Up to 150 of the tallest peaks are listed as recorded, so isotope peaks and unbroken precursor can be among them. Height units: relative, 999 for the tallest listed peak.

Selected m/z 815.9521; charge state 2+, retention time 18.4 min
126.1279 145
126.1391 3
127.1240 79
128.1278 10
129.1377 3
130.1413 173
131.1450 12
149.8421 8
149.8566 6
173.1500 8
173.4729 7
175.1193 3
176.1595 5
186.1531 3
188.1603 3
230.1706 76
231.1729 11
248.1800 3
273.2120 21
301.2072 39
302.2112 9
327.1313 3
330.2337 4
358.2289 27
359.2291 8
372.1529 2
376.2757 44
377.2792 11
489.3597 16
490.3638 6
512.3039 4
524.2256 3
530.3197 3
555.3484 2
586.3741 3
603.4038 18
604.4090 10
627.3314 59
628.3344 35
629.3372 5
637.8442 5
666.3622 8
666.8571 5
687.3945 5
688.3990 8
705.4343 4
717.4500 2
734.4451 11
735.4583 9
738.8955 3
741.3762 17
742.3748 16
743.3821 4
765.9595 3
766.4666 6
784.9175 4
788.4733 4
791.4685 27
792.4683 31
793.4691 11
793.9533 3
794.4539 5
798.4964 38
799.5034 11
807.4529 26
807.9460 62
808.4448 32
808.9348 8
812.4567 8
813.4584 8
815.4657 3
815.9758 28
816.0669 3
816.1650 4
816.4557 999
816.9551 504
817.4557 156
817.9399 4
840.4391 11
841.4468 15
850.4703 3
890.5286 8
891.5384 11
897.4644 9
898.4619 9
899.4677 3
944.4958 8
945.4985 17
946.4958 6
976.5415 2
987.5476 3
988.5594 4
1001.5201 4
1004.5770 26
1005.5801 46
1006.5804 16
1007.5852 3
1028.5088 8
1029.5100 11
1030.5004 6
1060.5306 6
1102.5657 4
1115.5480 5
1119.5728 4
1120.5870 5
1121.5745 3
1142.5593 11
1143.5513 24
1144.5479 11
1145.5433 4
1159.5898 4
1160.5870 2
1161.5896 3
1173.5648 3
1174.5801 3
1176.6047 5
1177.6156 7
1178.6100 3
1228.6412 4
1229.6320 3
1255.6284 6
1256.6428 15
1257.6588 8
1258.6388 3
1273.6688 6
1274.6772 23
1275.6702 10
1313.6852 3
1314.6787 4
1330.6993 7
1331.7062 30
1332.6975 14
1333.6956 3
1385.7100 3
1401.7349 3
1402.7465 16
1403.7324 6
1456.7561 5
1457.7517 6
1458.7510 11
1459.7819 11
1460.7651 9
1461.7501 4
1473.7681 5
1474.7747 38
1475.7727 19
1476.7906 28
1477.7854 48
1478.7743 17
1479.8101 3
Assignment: [+229.1629]-AGPGDNVGMNIK[+229.1629]
Match probability: 99%
Other contenders: none found
Modifications: a TMT 6/10/11-plex tag on the N-terminus and a TMT 6/10/11-plex tag on K12; Chemical formula: C64[13C]8H121N17[15N]2O21S; Monoisotopic mass: 1629.8914 Da; Explained intensity: 28%; Bonds covered: 10 of 11; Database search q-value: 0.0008; Neutral mass: 1629.890 Da; Residues the ladder does not order: P3-G4
Labelled peaks:
- reporter, 126.1279
- reporter, 127.1240
- reporter, 128.1278
- reporter, 129.1377
- reporter, 130.1413
- reporter, 131.1450
- whole tag, 230.1706
- whole tag iso1, 231.1729
- a1, 273.2120
- b1, 301.2072
- b1 iso1, 302.2112
- GPGD internal, 327.1313
- a2, 330.2337
- b2, 358.2289
- b2 iso1, 359.2291
- y1, 376.2757
- y1 iso1, 377.2792
- y2, 489.3597
- y2 iso1, 490.3638
- b4, 512.3039
- y3-17, 586.3741
- y3, 603.4038
- y3 iso1, 604.4090
- b5, 627.3314
- b5 iso1, 628.3344
- b5 iso2, 629.3372
- y4, 734.4451
- b6, 741.3762
- b6 iso1, 742.3748
- b6 iso2, 743.3821
- y5, 791.4685
- b7, 840.4391
- y6, 890.5286
- b8, 897.4644
- b8 iso1, 898.4619
- b8 iso2, 899.4677
- y7-17, 987.5476
- y7, 1004.5770
- b9, 1028.5088
- y8-17, 1102.5657
- b10, 1142.5593
- y9-17, 1159.5898
- y9-17 iso1, 1160.5870
- y9-17 iso2, 1161.5896
- b11, 1255.6284
- y10-17, 1256.6428
- y10, 1273.6688
- y11-17, 1313.6852
- y11, 1330.6993

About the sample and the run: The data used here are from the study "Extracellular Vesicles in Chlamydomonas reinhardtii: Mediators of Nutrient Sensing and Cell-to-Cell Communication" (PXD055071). The sample derives from Chlamydomonas reinhardtii. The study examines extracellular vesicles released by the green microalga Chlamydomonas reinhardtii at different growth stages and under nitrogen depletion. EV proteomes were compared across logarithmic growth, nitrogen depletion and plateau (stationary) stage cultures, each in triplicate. Recorded for this sample: material: extracellular vesicles from culture medium. Digestion was done with trypsin. MS instrument: Orbitrap Fusion | fragmentation: HCD.